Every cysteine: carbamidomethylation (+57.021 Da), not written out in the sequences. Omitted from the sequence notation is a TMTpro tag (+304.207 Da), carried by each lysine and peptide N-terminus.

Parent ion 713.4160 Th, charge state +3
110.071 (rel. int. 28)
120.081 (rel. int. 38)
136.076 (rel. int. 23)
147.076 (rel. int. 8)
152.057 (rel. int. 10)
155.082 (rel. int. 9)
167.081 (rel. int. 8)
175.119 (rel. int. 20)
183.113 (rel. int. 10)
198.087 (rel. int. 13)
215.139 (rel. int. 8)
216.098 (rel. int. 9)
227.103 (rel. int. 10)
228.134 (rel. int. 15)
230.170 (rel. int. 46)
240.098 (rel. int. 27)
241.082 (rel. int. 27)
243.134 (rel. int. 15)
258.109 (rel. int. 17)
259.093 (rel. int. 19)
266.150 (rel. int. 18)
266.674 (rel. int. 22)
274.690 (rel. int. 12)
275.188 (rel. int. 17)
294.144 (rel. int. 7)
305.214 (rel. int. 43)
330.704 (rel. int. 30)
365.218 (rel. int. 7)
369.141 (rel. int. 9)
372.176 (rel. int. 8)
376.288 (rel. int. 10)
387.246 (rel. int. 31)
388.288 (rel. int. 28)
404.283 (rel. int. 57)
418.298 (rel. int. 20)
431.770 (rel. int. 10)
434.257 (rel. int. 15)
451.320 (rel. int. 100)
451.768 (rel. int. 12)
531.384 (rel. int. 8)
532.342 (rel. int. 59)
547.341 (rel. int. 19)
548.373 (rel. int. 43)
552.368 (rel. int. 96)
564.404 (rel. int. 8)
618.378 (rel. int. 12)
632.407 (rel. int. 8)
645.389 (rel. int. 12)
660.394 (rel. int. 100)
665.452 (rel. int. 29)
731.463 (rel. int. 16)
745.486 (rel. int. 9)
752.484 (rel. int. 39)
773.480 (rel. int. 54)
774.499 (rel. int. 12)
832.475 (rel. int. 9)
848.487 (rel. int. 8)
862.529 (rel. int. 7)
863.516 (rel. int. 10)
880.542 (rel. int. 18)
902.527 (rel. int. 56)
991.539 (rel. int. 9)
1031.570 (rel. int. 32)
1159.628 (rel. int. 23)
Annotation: 451.320 = y1, 552.368 = y2, 665.452 = y3, 752.484 = y4, 880.542 = y5, 404.283 = b1, 532.342 = b2, 660.394 = b3, 773.480 = b4, 902.527 = b5, 1031.570 = b6, 1159.628 = b7, 862.529 = y5-H2O, 863.516 = y5-NH3, 431.770 = y5-H2O(2+), 376.288 = a1, 632.407 = a3, 745.486 = a4, 198.087 = int(QS-H2O), 215.139 = int(LT), 216.098 = int(QS), 228.134 = int(QV), 240.098 = int(EQ-H2O), 241.082 = int(EE-H2O), 243.134 = int(LE), 258.109 = int(EQ), 259.093 = int(EE), 372.176 = int(LEE), 305.214 = whole tag
Matches:
#1 VQQLEEQVQSLTK, 99%
PTMs: only the fixed ones | Intensity explained: 61% | Source protein: EMILIN-1 (EMILIN1, Q9Y6C2) | Neutral mass: 2137.226 Da

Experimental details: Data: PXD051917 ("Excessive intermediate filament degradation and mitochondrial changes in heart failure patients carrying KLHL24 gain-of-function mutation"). Source organism: Homo sapiens. The proteins were cleaved with trypsin. Run on Orbitrap Exploris 480, fragmented with HCD.